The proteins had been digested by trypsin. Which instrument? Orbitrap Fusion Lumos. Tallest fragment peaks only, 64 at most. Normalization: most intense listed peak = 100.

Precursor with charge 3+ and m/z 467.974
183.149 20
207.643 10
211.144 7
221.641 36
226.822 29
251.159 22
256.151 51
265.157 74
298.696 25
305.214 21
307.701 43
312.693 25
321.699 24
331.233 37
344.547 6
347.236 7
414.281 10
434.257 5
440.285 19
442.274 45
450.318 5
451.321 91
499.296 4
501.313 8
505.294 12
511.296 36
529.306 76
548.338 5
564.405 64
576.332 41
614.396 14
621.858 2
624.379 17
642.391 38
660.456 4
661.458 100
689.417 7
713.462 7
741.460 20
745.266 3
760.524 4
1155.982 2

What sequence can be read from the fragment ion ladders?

The precursor at m/z 467.974 with charge 3+ has a neutral mass of 1400.900 Da.

From the C-terminus, the y series, with water plus one proton (19.018) as its origin:
y1 451.321: +432.303 = K(+304.21)
y2 564.405: +113.084 = L/I
y3 661.458: +97.053 = P
y4 760.524: +99.066 = V
From the final y ion to the whole peptide (MH+): 641.38 = unidentified residues

b-ion ladder, read starting at the N-terminus, from a single proton (1.007):
b1 442.274: +441.267 = H with the terminal +304.21
b2 529.306: +87.032 = S
b3 642.391: +113.085 = L/I
b4 741.460: +99.069 = V
(MH+ - H2O) less the final b ion: 642.44 = unidentified residues

The peptide (tmtpro)-HSLVPLK(tmtpro) is the match, with a theoretical mass of 1400.900 Da. The mass differences alone cannot distinguish L from I.

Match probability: 99%
Interpreted peaks:
ion	m/z
y1	451.321
y2	564.405
y3	661.458
y3++	331.233
y4	760.524
b1	442.274
b1++	221.641
b2	529.306
b2++	265.157
b3	642.391
b3++	321.699
b4	741.460
b2-H2O	511.296
b2-H2O++	256.151
b3-H2O	624.379
b3-H2O++	312.693
a1	414.281
a2	501.313
a3	614.396
a4	713.462
internal PL-CO	183.149
internal PL	211.144
cleaved tag	305.214